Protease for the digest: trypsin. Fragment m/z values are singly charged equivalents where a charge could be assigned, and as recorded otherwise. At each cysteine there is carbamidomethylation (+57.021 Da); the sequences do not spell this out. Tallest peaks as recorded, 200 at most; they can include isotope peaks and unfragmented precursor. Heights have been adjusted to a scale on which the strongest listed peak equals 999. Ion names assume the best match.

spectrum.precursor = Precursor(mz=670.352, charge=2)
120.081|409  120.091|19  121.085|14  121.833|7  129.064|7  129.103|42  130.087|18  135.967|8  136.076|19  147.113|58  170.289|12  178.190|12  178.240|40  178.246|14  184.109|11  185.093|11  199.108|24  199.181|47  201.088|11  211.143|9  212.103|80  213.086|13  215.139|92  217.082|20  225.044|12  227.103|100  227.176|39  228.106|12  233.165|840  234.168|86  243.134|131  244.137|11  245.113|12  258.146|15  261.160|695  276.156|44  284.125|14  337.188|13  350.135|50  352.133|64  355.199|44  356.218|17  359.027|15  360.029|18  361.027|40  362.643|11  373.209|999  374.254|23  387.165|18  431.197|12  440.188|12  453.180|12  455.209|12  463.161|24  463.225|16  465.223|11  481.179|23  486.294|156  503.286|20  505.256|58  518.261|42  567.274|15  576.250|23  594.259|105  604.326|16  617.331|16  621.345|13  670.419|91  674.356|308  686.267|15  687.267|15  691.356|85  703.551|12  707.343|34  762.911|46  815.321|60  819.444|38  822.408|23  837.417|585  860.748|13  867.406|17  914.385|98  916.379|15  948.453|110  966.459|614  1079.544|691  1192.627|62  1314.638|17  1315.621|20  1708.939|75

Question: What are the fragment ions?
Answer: y3+ 373.209, a2+ 233.165, b2+ 261.160, y9+ 1079.544, y8+ 966.459, y7+ 837.417, immonium F 120.081, y6+ 674.356, y4+ 486.294, int(IE) 243.134, y8-H2O+ 948.453, int(PE) 227.103, int(IE-CO) 215.139, a2+ 13C 234.168, int(YGM) 352.133, y10+ 1192.627, y1+ 147.113, int(EYG) 350.135, int(LI-CO) 199.181, y3-H2O+ 355.199, y2+ 276.156, y1-H2O+ 129.103, int(LI) 227.176, int(PE-CO) 199.108, int(EYGM) 481.179, b4+ 503.286, immonium Y 136.076, y1-NH3+ 130.087, int(LIE) 356.218, y5+ 617.331, y2-H2O+ 258.146, immonium F 13C 121.085, int(PE) 13C 228.106, int(IE) 13C 244.137, int(LP) 211.143

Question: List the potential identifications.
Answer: FLIEYGMLPEK
Estimated confidence: 0.99

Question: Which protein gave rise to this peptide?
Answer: Phosducin-like protein (LOC118272629, A0A2H1VBM5, Spodoptera frugiperda), residues 259 to 269; the same sequence is also encoded elsewhere (other genes: 1).

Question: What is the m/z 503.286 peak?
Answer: What appears at m/z 503.286 is b4+, namely the first 4 residues (FLIE), charge 1+.

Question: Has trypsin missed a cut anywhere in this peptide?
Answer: No missed sites.